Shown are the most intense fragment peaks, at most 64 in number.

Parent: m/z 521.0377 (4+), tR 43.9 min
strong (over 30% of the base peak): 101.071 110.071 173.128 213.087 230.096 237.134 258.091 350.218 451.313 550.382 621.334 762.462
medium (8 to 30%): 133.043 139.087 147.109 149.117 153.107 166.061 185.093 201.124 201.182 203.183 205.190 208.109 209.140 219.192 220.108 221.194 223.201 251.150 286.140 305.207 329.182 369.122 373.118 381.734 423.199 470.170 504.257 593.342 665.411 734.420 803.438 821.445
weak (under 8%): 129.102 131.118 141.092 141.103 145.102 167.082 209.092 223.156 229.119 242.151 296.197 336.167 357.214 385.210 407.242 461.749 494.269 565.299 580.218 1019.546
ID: VHLGDVISIQPC(cam)PDVK(itraq8) (0.99)
Mods: carbamidomethylation on C12 and an iTRAQ 8-plex tag on K16
Share of listed intensity explained: 53%
Backbone bonds with an ion: 12 of 15
Peaks accounted for:
mz,ion
451.313,y(1)
621.334,b(6)
237.134,b(2)
101.071,Q immonium
110.071,H immonium
762.462,y(4)
350.218,b(3)
550.382,y(2)
593.342,a(6)
133.043,C(cam) immonium
803.438,b(8)-18
373.118,int(C(cam)PD)
423.199,int(HLGD)
470.170,int(PC(cam)PD)
734.420,b(7)
665.411,y(3)
381.734,y(4)^2+
821.445,b(8)
504.257,b(5)-18
209.140,a(2)
286.140,int(LGD)
329.182,int(SIQ)
1019.546,y(6)
565.299,y(7)-18^2+
461.749,y(5)^2+
407.242,b(4)
385.210,int(LGDV)

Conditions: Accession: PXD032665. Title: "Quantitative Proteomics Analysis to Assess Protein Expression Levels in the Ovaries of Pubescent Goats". organism=Capra hircus. Recorded for this sample: strain: Anhui white goat; material: ovary; itraq mix: prepubertal and pubertal ovaries. Protease used: trypsin. The spectra were recorded on Q Exactive HF.